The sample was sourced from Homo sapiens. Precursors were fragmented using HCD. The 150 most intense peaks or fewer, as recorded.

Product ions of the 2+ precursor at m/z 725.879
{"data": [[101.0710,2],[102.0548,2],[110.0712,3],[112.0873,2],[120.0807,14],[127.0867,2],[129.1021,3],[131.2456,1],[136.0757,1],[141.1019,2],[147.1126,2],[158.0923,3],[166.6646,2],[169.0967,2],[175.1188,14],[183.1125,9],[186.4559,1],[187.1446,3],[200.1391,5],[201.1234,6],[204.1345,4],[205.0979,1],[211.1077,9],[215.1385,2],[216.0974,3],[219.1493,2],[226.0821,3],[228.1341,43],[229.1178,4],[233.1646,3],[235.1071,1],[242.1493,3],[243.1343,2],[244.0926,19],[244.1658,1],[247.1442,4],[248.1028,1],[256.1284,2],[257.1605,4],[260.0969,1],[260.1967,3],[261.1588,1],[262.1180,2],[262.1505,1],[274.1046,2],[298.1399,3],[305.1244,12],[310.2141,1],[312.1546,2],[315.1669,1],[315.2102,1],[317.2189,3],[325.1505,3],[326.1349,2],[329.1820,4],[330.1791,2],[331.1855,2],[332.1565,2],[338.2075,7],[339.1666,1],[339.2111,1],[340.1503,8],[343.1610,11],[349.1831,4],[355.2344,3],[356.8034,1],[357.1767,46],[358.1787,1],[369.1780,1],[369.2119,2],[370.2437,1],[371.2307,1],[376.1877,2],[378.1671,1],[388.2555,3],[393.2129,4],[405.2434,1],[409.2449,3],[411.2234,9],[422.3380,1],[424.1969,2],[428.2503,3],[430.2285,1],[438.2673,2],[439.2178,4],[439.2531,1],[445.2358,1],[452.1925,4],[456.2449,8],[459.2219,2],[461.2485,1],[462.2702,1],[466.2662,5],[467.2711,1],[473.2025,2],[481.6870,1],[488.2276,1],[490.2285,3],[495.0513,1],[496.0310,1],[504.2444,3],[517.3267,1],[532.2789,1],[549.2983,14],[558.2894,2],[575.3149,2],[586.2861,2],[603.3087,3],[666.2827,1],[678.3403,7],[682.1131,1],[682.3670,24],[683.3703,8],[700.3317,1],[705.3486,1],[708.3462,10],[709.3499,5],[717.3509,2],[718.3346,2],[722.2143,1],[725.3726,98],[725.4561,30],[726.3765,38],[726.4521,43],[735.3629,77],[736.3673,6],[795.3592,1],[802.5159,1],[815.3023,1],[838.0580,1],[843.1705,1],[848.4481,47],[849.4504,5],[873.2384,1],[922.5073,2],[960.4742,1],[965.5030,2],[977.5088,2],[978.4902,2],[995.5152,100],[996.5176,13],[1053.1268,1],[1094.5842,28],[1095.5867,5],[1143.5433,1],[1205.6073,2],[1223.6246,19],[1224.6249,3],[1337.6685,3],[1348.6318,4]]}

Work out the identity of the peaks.
102.0548 = Imm-E; 112.0873 = Imm-R-NH3; 120.0807 = Imm-F; 158.0923 = y1-NH3; 175.1188 = y1; 183.1125 = SL-H2O internal; 200.1391 = a2; 201.1234 = SL internal; 211.1077 = b2-NH3; 216.0974 = NE-CO internal; 219.1493 = VF-CO internal; 226.0821 = NE-H2O internal; 228.1341 = b2; 229.1178 = EV internal; 233.1646 = FI-CO internal; 244.0926 = NE internal; 247.1442 = VF internal; 261.1588 = FI internal; 262.1505 = y2; 274.1046 = GES internal; 325.1505 = NEV-H2O internal; 329.1820 = a3; 332.1565 = y3-NH3; 339.1666 = b3-H2O; 340.1503 = b3-NH3; 343.1610 = NEV internal; 349.1831 = y3; 357.1767 = b3; 358.1787 = EVF-H2O internal; 376.1877 = EVF internal; 428.2503 = a4; 439.2178 = b4-NH3; 445.2358 = y4-NH3; 456.2449 = b4; 462.2702 = y4; 490.2285 = NEVF internal; 549.2983 = y5; 575.3149 = a5; 586.2861 = b5-NH3; 603.3087 = b5; 678.3403 = y6; 717.3509 = y7-H2O; 718.3346 = y7-NH3; 735.3629 = y7; 736.3673 = y7 M+1; 848.4481 = y8; 849.4504 = y8 M+1; 977.5088 = y9-H2O; 978.4902 = y9-NH3; 995.5152 = y9; 996.5176 = y9 M+1; 1094.5842 = y10; 1095.5867 = y10 M+1; 1205.6073 = y11-H2O; 1223.6246 = y11; 1224.6249 = y11 M+1; 1337.6685 = y12

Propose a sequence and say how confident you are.
  LNEVFIGESLSSR [confident, 99%]